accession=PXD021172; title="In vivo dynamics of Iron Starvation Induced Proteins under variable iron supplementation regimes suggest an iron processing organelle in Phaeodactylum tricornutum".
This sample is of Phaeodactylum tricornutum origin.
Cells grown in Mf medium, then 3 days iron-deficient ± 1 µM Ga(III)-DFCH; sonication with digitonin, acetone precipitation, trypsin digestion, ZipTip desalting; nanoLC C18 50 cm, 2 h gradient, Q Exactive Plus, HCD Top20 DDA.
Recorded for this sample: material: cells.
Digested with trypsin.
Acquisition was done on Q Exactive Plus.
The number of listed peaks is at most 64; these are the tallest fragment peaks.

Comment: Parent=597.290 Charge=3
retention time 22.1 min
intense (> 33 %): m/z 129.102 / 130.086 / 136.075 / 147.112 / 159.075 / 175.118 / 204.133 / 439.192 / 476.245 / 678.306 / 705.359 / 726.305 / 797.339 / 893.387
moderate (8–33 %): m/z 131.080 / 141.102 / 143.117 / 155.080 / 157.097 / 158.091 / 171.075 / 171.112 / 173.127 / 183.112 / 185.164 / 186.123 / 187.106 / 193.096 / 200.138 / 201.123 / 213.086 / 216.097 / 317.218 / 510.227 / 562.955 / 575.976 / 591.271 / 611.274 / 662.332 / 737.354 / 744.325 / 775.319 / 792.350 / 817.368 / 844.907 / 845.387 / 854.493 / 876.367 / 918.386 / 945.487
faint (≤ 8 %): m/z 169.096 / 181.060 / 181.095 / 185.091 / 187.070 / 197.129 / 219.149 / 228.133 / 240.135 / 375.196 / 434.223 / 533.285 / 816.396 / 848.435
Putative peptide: TGGEDRTQPSVDLTE(+57.02)K
Certainty: 65%
Close rivals: TGGEDRTQPSVD(+57.02)LTEK 5%; anything else 30%
The site of the modification is ambiguous.
Neutral mass: 1788.848 Da
Marked peaks under the best match: 129.102 y1-H2O+; 130.086 y1-NH3+; 131.080 a2+; 147.112 y1+; 159.075 b2+; 216.097 b3+; 434.223 y3+; 662.332 y5+; 816.396 y14++; 844.907 y15++; 848.435 y7+; 945.487 y8+